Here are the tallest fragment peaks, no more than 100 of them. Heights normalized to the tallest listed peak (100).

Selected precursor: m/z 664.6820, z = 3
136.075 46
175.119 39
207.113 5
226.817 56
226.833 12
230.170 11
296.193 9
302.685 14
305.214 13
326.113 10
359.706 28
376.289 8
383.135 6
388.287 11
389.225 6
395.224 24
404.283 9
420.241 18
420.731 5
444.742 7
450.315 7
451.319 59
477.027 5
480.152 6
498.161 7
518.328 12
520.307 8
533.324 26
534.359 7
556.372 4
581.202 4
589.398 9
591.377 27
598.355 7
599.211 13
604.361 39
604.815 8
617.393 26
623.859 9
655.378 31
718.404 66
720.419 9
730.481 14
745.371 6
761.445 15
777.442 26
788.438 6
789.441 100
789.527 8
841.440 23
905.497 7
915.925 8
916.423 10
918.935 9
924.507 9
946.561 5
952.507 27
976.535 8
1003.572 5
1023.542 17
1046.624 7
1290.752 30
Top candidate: [+304.2071]-DLANAYAQGEGM[+15.9949]K[+304.2071]
Chance of being right: 99%
Not ruled out: n/a
Theoretical neutral mass: 1991.0279 Da; Mass error: -1.9 ppm; Explained intensity: 54%; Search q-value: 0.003; Neutral mass: 1991.024 Da; Cleavage: one end was not made by the enzyme; Order taken from the database: G9-E10
Fragment matches: y1 at 451.32, y2 at 598.36, y3 at 655.38, y5 at 841.44, b1 at 420.24, b2 at 533.32, b3 at 604.36, b4 at 718.40, b5 at 789.44, b6 at 952.51, b7 at 1023.54, y2-CH4SO at 534.36, y3-CH4SO at 591.38, y4-CH4SO at 720.42, y5-CH4SO at 777.44, y6-CH4SO at 905.50, y7-CH4SO at 976.54, a5 at 761.45, a6 at 924.51, Y immonium at 136.08, whole tag at 305.21

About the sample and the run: Digestion protease: trypsin. Mass spectrometer: Orbitrap Fusion Lumos.